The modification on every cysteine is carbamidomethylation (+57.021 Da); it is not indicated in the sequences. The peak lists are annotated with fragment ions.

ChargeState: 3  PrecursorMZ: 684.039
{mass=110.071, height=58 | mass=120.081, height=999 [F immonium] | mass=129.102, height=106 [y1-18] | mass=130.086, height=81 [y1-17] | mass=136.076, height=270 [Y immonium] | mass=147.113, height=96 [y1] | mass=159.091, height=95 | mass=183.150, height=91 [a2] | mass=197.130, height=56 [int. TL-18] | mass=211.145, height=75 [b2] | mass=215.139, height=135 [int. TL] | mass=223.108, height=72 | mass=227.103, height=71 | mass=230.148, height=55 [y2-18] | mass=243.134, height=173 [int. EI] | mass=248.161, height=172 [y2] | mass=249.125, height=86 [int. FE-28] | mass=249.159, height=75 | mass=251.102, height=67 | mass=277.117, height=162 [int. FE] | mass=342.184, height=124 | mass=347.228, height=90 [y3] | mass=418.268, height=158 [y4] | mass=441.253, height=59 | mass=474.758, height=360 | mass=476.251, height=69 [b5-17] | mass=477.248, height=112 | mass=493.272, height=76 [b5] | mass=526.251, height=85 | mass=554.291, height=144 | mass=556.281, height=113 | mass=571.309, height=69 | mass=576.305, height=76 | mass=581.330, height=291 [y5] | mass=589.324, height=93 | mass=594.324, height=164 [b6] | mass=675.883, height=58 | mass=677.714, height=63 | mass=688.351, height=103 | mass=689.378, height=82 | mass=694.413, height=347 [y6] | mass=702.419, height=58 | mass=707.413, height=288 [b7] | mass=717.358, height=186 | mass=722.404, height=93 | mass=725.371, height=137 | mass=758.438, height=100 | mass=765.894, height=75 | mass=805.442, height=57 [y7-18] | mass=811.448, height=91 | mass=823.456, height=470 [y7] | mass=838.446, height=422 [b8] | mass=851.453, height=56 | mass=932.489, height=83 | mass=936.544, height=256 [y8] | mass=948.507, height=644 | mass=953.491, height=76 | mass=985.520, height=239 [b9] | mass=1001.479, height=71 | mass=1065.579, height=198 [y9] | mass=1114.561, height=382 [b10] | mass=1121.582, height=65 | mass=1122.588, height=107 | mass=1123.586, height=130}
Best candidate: IPPNATLMFEIELYAVTK
Probability: 99%
Modifications: none | Molecular formula: C96H152N20O27S | Calculated monoisotopic mass: 2049.0857 Da | Explained intensity: 61% | Source protein: Peptidyl-prolyl cis-trans isomerase FKBP7 (Fkbp7, O54998) | Residues: 125-142 | Neutral mass: 2049.095 Da | Order taken from the database: I1-P2, P3-A5

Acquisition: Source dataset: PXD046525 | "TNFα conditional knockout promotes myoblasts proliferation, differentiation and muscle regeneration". Taxonomy: Mus musculus. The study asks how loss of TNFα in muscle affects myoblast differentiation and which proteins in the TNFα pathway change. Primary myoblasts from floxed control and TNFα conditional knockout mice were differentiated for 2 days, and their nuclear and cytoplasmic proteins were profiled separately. Conditions of this sample: material: primary myoblasts; genotype: floxed control (Tnf flox); time: 2 days differentiation; extract: nuclear protein fraction. Digestion was done with trypsin. Acquired on Orbitrap Exploris 480 with HCD.